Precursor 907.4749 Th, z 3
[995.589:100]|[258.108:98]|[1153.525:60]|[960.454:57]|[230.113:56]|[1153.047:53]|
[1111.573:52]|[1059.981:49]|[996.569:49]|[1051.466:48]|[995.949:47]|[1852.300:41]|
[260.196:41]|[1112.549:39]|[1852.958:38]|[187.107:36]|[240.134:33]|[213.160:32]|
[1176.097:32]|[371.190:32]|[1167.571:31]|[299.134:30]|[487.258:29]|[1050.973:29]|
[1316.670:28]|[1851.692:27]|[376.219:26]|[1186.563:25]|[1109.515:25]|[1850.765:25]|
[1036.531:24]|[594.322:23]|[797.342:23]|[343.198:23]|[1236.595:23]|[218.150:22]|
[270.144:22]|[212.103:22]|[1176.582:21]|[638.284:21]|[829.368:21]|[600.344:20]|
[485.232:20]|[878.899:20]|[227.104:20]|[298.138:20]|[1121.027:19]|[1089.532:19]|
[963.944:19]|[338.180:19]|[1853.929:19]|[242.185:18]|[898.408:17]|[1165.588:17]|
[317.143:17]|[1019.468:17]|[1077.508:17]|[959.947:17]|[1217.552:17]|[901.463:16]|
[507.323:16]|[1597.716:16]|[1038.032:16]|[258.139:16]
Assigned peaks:
| m/z | ion |
|---|---|
| 995.589 | y9 |
| 258.108 | b3 |
| 230.113 | a3 |
| 1111.573 | y20(2+) |
| 260.196 | y2 |
| 371.190 | b4 |
| 1316.670 | y24-NH3(2+) |
| 343.198 | a4 |
| 270.144 | b6-NH3(2+) |
| 1176.582 | b12 |
| 298.138 | PEA internal |
| 242.185 | y2-H2O |
| 901.463 | precursor-H2O(3+) |
| 1597.716 | b15 |
Matches:
1) AGEIKGFTGIDSEYEKPEAPELVLK, probability 90%
Monoisotopic mass: 2719.3956 Da | Precursor error: +2.7 ppm | Matched intensity: 28% | Bonds covered: 7 of 24 | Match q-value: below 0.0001 | Taxon: Homo sapiens | Residues the ladder does not order: A1-E3, G6-S12, E13-E15, P17-V23, L24-K25

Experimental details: The material is from Homo sapiens. Conditions of this sample: strain: HEK293; material: cell lysate; extract: GFP-Trap affinity pull-down. The protein sample was treated with trypsin for digestion. Mass spectrometer Q Exactive HF-X, fragmentation HCD.